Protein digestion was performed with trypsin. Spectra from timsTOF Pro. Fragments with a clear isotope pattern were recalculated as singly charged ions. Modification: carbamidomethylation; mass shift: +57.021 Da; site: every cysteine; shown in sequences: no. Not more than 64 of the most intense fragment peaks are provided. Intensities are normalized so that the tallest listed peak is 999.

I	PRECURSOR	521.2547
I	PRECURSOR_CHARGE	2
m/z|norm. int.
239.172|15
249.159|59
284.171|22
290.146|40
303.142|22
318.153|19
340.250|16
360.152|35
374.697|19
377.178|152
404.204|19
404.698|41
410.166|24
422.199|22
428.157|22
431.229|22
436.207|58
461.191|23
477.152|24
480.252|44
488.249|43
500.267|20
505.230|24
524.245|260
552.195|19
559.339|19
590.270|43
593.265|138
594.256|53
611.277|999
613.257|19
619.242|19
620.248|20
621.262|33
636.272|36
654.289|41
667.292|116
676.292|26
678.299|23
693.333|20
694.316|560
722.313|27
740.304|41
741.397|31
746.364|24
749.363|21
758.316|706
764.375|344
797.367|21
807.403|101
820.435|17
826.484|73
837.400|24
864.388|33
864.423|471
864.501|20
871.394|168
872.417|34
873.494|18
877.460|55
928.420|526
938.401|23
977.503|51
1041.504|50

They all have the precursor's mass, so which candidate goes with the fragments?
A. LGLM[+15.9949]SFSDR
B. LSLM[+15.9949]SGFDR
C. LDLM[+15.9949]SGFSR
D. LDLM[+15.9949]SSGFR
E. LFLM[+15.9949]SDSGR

Option: A; peptide: LGLM[+15.9949]SFSDR. Matched b and y ions: 9 for A, 2 for B, 1 for C, 1 for D and 1 for E.

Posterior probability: 99%
Matched peaks:
y2 290.146
y3-NH3 360.152
y3 377.178
y7-CH4SO++ 404.204
b4 431.229
y7++ 436.207
y4 524.245
y5-H2O 593.265
y5-NH3 594.256
y5 611.277
y6-CH4SO 694.316
y6-H2O 740.304
y6 758.316
y7-CH4SO 807.403
y8-CH4SO 864.423
y7 871.394
y8 928.420
p 1041.504